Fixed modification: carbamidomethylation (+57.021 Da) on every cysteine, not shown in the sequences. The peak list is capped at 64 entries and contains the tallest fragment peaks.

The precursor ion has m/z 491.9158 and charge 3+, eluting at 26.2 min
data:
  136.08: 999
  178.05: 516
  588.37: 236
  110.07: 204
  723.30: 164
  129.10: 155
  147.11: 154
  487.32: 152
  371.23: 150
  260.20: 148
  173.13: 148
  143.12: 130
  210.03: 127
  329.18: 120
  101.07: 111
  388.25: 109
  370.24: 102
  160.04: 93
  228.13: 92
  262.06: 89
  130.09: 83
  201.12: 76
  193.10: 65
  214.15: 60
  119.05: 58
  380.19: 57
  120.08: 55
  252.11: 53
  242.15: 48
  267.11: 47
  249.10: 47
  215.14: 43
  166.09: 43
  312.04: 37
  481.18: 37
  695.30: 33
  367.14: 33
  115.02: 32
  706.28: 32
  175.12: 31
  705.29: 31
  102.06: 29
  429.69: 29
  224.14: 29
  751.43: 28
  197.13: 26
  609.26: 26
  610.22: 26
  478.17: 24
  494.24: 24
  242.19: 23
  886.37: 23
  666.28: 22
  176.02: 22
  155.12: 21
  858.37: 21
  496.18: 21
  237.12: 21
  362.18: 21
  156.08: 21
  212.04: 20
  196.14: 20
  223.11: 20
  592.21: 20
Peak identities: 147.11 is y1 +K; 260.20 is y2 +L; 388.25 is y3 +Q; 487.32 is y4 +V; 588.37 is y5 +T; 751.43 is y6 +Y; 380.19 is b3 +LEH; 494.24 is b4 +N; 609.26 is b5 +D; 666.28 is b6 +G; 723.30 is b7 +G; 886.37 is b8 +Y; 129.10 is y1-H2O; 130.09 is y1-NH3; 242.19 is y2-H2O; 370.24 is y3-H2O; 371.23 is y3-NH3; 362.18 is b3-H2O; 705.29 is b7-H2O; 706.28 is b7-NH3; 215.14 is a2; 858.37 is a8; 173.13 is int TV-CO; 201.12 is int TV; 214.15 is int QL-CO; 228.13 is int VQ; 242.15 is int QL; 249.10 is int EH-H2O; 252.11 is int HN; 267.11 is int EH; 329.18 is int TVQ; 367.14 is int HND; 496.18 is int EHND; 101.07 is immonium Q; 102.06 is immonium E; 110.07 is immonium H; 136.08 is immonium Y
Best candidate: LEHNDGGYTVQLK (almost certain)
Molecular formula: C64H100N18O22; Theoretical neutral mass: 1472.7260 Da; Cleavages seen: 10 of 12; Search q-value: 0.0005; Neutral mass: 1472.726 Da; Stretches of unproven order: L1-H3

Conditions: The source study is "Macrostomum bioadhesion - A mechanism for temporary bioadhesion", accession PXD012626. In terms of species, the sample is from Macrostomum lignano. Recorded for this sample: strain: DV1; material: adhesive footprints. The digesting enzyme was trypsin. Instrument used: Q Exactive. Fragmentation used: HCD.